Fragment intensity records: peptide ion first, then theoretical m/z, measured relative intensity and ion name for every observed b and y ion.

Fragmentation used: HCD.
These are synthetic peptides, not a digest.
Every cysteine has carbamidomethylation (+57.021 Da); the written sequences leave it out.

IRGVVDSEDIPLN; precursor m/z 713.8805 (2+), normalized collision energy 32
133.061 8 y(1)
246.145 9 y(2)
270.192 1 b(2)
343.198 63 y(3)
426.282 1 b(4)
428.730 1 b(8)^2
456.282 1 y(4)
486.243 5 b(9)^2
525.351 3 b(5)
542.785 1 b(10)^2
591.312 3 b(11)^2
640.378 10 b(6)
727.410 1 b(7)
856.452 2 b(8)
971.479 100 b(9)
1084.563 52 b(10)
1294.700 2 b(12)

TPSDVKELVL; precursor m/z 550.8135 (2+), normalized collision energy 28
132.102 87 y(1)
199.108 36 b(2)
231.170 29 y(2)
401.167 7 b(4)
435.732 20 b(8)^2
485.266 33 b(9)^2
500.290 100 y(9)^2
601.392 21 y(5)
700.460 12 y(6)
815.487 9 y(7)
870.457 42 b(8)
902.519 41 y(8)
969.525 44 b(9)

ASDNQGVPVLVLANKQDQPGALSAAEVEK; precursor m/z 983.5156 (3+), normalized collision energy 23
147.113 1 y(1)
159.076 1 b(2)
274.103 2 b(3)
276.155 1 y(2)
375.224 2 y(3)
388.146 4 b(4)
504.266 1 y(4)
516.205 7 b(5)
536.288 3 y(11)^2
573.226 2 b(6)
575.304 2 y(5)
646.341 1 y(6)
672.295 12 b(7)
733.373 4 y(7)
785.907 1 y(15)^2
842.929 2 y(16)^2
846.457 3 y(8)
868.416 2 b(9)
878.447 3 y(17)^2
934.989 8 y(18)^2
974.515 2 y(10)
981.500 1 b(10)
984.523 44 y(19)^2
1041.066 7 y(20)^2
1071.568 12 y(11)
1080.568 1 b(11)
1090.600 1 y(21)^2
1139.126 100 y(22)^2
1188.660 5 y(23)^2
1199.627 5 y(12)
1217.171 24 y(24)^2
1264.690 1 b(13)
1281.200 2 y(25)^2
1314.654 3 y(13)
1338.222 1 y(26)^2
1442.712 2 y(14)
1570.807 1 y(15)
1684.850 1 y(16)
1755.887 1 y(17)
1868.971 1 y(18)

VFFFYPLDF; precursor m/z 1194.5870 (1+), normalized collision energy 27
247.144 18 b(2)
281.113 5 y(2)
394.213 45 b(3)
491.250 100 y(4)
541.281 13 b(4)
654.313 31 y(5)
704.344 8 b(5)

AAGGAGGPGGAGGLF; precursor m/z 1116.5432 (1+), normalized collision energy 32
166.086 1 y(1)
200.103 1 b(3)
257.124 9 b(4)
279.170 4 y(2)
328.162 3 b(5)
336.192 1 y(3)
385.183 3 b(6)
442.204 11 b(7)
521.272 9 y(6)
653.300 17 b(10)
675.346 100 y(8)
724.337 13 b(11)
732.367 23 y(9)
781.359 5 b(12)
789.389 10 y(10)
838.380 8 b(13)
860.426 3 y(11)
917.448 1 y(12)
951.464 4 b(14)
974.469 3 y(13)

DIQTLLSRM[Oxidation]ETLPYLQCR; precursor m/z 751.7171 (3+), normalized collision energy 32
175.119 8 y(1)
229.118 12 b(2)
335.150 2 y(2)
357.177 12 b(3)
418.708 42 y(6)^2
458.225 12 b(4)
463.208 8 y(3)
475.250 4 y(7)^2
571.309 2 b(5)
576.292 15 y(4)
602.306 2 b(10)^2
652.829 5 b(11)^2
684.393 5 b(6)
739.356 11 y(5)
741.863 2 y(11)^2
785.379 13 y(12)^2
836.408 100 y(6)
841.921 28 y(13)^2
898.463 14 y(14)^2
948.987 29 y(15)^2
949.492 36 y(7)
1013.016 15 y(16)^2
1050.540 2 y(8)
1304.651 5 b(11)
1417.736 7 b(12)

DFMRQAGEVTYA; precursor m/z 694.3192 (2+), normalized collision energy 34
253.118 49 y(2)
263.103 14 b(2)
354.166 4 y(3)
375.174 5 b(6)^2
468.206 6 b(8)^2
550.244 12 b(4)
568.264 11 b(10)^2
678.303 7 b(5)
749.340 16 b(6)
806.361 16 b(7)
935.404 100 b(8)
1034.472 25 b(9)
1135.520 25 b(10)

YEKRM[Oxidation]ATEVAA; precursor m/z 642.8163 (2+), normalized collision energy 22
161.092 4 y(2)
260.160 3 y(3)
293.113 4 b(2)
448.718 1 b(7)^2
490.251 2 y(5)
496.763 15 y(9)^2
513.240 13 b(8)^2
562.774 79 b(9)^2
598.292 100 b(10)^2
795.382 2 b(6)
864.424 2 y(8)
896.429 1 b(7)
1025.472 4 b(8)
1124.541 3 b(9)

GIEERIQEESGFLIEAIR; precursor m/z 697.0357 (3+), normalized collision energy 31
171.113 17 b(2)
175.119 16 y(1)
288.203 8 y(2)
300.155 4 b(3)
301.187 3 y(5)^2
357.729 2 y(6)^2
359.240 25 y(3)
429.198 1 b(4)
478.246 3 b(8)^2
488.283 62 y(4)
542.767 3 b(9)^2
585.299 10 b(5)
586.283 4 b(10)^2
601.367 100 y(5)
614.794 6 b(11)^2
688.328 3 b(12)^2
698.383 9 b(6)
714.451 63 y(6)
826.442 18 b(7)
830.954 10 y(14)^2
861.519 20 y(7)
895.476 21 y(15)^2
918.541 34 y(8)
955.484 14 b(8)
959.997 67 y(16)^2
1005.573 33 y(9)
1084.527 15 b(9)
1134.615 8 y(10)
1171.559 6 b(10)
1228.580 29 b(11)
1263.658 7 y(11)
1375.649 18 b(12)
1488.733 5 b(13)

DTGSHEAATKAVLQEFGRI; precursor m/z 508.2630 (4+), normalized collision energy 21
132.102 4 y(1)
217.082 22 b(2)
246.650 7 y(4)^2
288.203 1 y(2)
311.171 1 y(5)^2
314.122 1 b(6)^2
345.224 17 y(3)
349.641 1 b(7)^2
375.201 3 y(6)^2
385.159 1 b(8)^2
390.191 1 b(12)^3
427.886 1 b(13)^3
431.743 1 y(7)^2
470.572 10 b(14)^3
481.277 1 y(8)^2
492.293 30 y(4)
513.586 4 b(15)^3
535.249 1 b(11)^2
557.306 2 y(15)^3
562.609 1 b(16)^3
584.783 6 b(12)^2
586.316 3 y(16)^3
605.323 100 y(17)^3
621.336 27 y(5)
631.367 1 y(11)^2
639.006 6 y(18)^3
641.325 17 b(13)^2
666.885 2 y(12)^2
698.274 1 b(7)
702.404 1 y(13)^2
705.355 11 b(14)^2
749.394 3 y(6)
766.925 1 y(14)^2
769.311 1 b(8)
769.876 8 b(15)^2
862.478 1 y(7)
870.359 1 b(9)